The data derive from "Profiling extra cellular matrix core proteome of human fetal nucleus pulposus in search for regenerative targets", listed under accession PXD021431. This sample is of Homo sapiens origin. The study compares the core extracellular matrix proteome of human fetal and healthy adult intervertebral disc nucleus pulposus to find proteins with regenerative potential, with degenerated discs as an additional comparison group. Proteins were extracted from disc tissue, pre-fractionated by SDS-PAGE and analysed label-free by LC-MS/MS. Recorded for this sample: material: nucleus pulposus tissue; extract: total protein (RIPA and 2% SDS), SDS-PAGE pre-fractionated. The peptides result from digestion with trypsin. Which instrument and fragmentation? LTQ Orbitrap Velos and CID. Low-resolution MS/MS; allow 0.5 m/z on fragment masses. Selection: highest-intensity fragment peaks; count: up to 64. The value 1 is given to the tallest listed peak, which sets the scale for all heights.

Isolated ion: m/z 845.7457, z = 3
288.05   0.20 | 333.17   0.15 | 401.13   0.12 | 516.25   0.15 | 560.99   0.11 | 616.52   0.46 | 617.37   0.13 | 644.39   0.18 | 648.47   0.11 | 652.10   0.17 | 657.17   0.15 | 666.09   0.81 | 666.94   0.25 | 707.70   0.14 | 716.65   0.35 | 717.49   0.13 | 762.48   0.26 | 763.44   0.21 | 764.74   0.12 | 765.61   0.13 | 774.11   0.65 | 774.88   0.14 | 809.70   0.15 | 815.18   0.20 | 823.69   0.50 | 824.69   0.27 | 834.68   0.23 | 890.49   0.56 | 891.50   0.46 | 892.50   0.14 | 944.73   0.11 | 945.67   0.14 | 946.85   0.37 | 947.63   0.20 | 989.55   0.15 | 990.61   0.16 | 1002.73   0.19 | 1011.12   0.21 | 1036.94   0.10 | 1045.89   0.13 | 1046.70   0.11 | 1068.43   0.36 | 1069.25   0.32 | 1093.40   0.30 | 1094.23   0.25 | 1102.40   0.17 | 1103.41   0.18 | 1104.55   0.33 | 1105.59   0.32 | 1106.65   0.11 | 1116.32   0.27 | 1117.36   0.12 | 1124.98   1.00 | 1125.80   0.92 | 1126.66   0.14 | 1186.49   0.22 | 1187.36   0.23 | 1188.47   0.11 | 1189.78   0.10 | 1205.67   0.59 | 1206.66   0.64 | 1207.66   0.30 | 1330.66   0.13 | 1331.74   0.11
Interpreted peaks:
| m/z | ion |
|---|---|
| 333.17 | y3 +SVK |
| 762.48 | y7 |
| 890.49 | y8 +Q |
| 989.55 | y9 +V |
| 1104.55 | y10 +D |
| 1205.67 | y11 +T |
| 946.85 | y17^2 |
| 1068.43 | y19^2 +DK |
| 1124.98 | y20^2 +I |
| 288.05 | b2 +(+57.02)-TE |
| 401.13 | b3 +I |
| 516.25 | b4 +D |
| 644.39 | b5 +K |
| 1103.41 | b9 |
| 616.52 | b10^2 +Q |
| 1330.66 | b11 +V |
| 666.09 | b11^2 |
| 716.65 | b12^2 +T |
| 774.11 | b13^2 +D |
| 823.69 | b14^2 +V |
| 1045.89 | b18^2 |
| 1102.40 | b19^2 +I |
| 1331.74 | b11 13C |
Candidate: (+57.02)-TEIDKPSQM(+15.99)QVTDVQDNSISVK (40%); else TE(+57.02)IDKPSQM(+15.99)QVTDVQDNSISVK (20%); else (+57.02)-TEIDKP(+15.99)SQMQVTDVQDNSISVK (10%)
The site of the modification is ambiguous.
Measured neutral mass: 2534.215 Da